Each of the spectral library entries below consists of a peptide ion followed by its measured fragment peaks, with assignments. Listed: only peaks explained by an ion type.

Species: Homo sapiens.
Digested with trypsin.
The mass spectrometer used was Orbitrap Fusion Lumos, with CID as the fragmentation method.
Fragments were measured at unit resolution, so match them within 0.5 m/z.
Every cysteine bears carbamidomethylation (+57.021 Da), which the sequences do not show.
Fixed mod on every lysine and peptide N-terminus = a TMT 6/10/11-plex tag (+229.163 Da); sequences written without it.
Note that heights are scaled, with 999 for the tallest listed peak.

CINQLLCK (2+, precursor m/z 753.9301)
362.3 ... 245 a(1)
376.2 ... 518 y(1)
390.2 ... 559 b(1)
503.3 ... 375 b(2)
536.3 ... 999 y(2)
617.2 ... 306 b(3)
618.1 ... 160 b(3) isotope
649.4 ... 657 y(3)
650.4 ... 137 y(3) isotope
717.4 ... 307 a(4)
762.4 ... 320 y(4)
858.5 ... 714 b(5)
890.6 ... 239 y(5)
971.6 ... 650 b(6)
1004.8 ... 979 y(6)
1117.6 ... 411 y(7)
1118.6 ... 138 y(7) isotope
1131.6 ... 260 b(7)
ID confidence: 99%